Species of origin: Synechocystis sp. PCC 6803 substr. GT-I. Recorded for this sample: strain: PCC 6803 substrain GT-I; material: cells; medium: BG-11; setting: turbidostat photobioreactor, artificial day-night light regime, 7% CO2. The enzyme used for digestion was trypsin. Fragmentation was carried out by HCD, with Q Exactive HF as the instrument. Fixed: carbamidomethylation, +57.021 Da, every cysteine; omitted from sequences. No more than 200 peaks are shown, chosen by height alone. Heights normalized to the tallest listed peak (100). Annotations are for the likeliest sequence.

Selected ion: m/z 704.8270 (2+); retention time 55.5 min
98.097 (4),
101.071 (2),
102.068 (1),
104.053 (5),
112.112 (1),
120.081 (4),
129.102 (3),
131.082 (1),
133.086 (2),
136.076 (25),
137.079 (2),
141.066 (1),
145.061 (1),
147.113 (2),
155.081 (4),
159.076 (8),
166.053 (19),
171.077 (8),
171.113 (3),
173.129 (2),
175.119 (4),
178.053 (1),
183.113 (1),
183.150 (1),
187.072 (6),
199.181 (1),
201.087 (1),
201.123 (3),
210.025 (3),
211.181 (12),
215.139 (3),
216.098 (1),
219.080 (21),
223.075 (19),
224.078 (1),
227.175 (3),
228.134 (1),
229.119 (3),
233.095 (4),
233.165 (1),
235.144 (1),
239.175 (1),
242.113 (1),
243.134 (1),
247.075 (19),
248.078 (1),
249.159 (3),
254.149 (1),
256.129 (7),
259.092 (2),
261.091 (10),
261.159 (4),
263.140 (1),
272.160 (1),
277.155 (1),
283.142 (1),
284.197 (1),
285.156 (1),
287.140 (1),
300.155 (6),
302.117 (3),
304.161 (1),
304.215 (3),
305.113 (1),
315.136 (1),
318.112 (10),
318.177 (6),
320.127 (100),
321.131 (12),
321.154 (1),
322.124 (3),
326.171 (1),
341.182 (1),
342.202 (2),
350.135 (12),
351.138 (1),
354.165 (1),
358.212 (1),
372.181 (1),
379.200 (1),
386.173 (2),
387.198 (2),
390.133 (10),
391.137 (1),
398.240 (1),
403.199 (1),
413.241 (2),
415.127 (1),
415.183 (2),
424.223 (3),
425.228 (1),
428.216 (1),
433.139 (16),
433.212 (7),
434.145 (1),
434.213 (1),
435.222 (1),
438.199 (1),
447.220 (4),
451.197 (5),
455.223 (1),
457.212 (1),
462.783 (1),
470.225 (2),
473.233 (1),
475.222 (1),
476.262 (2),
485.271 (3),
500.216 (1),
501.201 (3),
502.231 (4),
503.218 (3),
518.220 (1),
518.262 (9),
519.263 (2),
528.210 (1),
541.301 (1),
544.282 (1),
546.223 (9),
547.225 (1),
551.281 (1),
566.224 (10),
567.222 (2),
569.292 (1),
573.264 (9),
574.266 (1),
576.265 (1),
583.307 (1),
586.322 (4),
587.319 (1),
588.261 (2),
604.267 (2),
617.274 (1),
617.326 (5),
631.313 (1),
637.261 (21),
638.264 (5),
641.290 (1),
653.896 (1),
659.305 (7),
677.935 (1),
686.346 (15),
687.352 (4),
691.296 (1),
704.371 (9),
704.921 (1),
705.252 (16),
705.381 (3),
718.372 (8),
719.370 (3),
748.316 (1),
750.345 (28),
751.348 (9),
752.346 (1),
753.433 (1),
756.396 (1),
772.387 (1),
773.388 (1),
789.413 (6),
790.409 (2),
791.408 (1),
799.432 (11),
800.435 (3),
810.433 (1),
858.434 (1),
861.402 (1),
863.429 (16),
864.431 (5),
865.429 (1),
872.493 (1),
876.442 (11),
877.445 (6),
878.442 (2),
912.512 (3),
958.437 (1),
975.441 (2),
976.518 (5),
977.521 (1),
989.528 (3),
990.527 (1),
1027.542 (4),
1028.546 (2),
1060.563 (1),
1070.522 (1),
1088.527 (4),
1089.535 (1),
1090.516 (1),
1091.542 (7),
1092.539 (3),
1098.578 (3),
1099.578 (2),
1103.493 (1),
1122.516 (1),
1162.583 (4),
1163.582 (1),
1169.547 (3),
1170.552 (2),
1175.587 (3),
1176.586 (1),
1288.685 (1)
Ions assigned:
mz,ion
175.119,y_1
304.161,y_2
451.197,y_3
566.224,y_4
637.261,y_5
750.345,y_6
863.429,y_7
976.518,y_8
1091.542,y_9
1162.583,y_10
247.075,b_2
318.112,b_3
433.139,b_4
546.223,b_5
659.305,b_6
772.387,b_7
387.198,y_3-CH4SO
573.264,y_5-CH4SO
686.346,y_6-CH4SO
799.432,y_7-CH4SO
912.512,y_8-CH4SO
1027.542,y_9-CH4SO
1098.578,y_10-CH4SO
415.127,b_4-H2O
528.210,b_5-H2O
641.290,b_6-H2O
219.080,a_2
631.313,a_6
300.155,int(ADL)
342.202,int(DLL)
413.241,int(ADLL)
104.053,imm(M)
248.078,b_2 iso1
434.145,b_4 iso1
547.225,b_5 iso1
567.222,y_4 iso1
574.266,y_5-CH4SO iso1
638.264,y_5 iso1
687.352,y_6-CH4SO iso1
751.348,y_6 iso1
752.346,y_6 iso2
773.388,b_7 iso1
800.435,y_7-CH4SO iso1
864.431,y_7 iso1
865.429,y_7 iso2
977.521,y_8 iso1
1028.546,y_9-CH4SO iso1
1092.539,y_9 iso1
1099.578,y_10-CH4SO iso1
1163.582,y_10 iso1
Match: DMADLLLADM[Oxidation]ER
Assignment confidence: 0.99
Other possibilities: n/a
Molecular formula: C57H97N15O22S2
Calculated monoisotopic mass: 1407.6374 Da
Precursor error: +1.5 ppm
Share of listed intensity explained: 35%
From protein: Glutamate decarboxylase (gad, P73043)
Species: Synechocystis sp.
Residues the ladder does not order: D1-M2